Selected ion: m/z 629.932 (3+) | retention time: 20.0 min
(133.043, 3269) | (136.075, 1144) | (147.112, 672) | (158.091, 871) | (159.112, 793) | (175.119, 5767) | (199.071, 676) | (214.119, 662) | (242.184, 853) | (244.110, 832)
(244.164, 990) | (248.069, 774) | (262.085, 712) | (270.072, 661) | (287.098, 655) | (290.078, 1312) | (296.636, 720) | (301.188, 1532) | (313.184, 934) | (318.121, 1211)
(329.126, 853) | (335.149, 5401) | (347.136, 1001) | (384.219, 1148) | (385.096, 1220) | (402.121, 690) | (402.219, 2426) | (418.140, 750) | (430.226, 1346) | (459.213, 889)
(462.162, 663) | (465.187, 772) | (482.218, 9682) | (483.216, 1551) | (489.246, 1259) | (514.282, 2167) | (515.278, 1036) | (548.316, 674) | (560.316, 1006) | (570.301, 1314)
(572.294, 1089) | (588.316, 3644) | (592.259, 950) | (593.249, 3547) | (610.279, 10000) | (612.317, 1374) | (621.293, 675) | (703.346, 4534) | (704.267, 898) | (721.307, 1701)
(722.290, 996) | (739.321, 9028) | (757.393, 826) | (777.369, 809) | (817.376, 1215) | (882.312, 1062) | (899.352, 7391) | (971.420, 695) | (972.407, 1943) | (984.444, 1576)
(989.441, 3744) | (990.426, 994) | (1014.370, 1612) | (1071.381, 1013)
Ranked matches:
1. KLC[Carbamidomethyl]SVDNGDC[Carbamidomethyl]EQFC[Carbamidomethyl]R - 0.99
Molecular formula: C74H118N24O28S3 | Theoretical neutral mass: 1886.7710 Da | Bond coverage: 13 of 14 | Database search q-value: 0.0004 | Order not fixed by the main ion series: K1-L2
Peaks accounted for:
y1+ 175.119
y2+ 335.149
y3+ 482.218
y4+ 610.279
y5+ 739.321
y6+ 899.352
y7+ 1014.370
y8+ 1071.381
b2+ 242.184
b3+ 402.219
b4+ 489.246
b5+ 588.316
b6+ 703.346
b7+ 817.376
b9+ 989.441
y1-NH3+ 158.091
y2-NH3+ 318.121
y3-NH3+ 465.187
y4-NH3+ 593.249
y5-H2O+ 721.307
y5-NH3+ 722.290
y6-NH3+ 882.312
b5-H2O+ 570.301
b9-H2O+ 971.420
b9-NH3+ 972.407
internal-C[Carbamidomethyl]S 248.069
internal-C[Carbamidomethyl]E-CO 262.085
internal-DNG 287.098
internal-C[Carbamidomethyl]E 290.078
internal-C[Carbamidomethyl]SV-H2O 329.126
internal-C[Carbamidomethyl]SV 347.136
internal-C[Carbamidomethyl]EQ 418.140
imm C(cam) 133.043

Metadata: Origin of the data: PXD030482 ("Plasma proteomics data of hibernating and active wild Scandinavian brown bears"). The sample analysed here came from Ursus arctos arctos. The sample: material: blood plasma (EDTA); extract: 50K MWCO filter permeate. Digestion enzyme: trypsin. MS2 spectra: HCD, acquired on Q Exactive HF.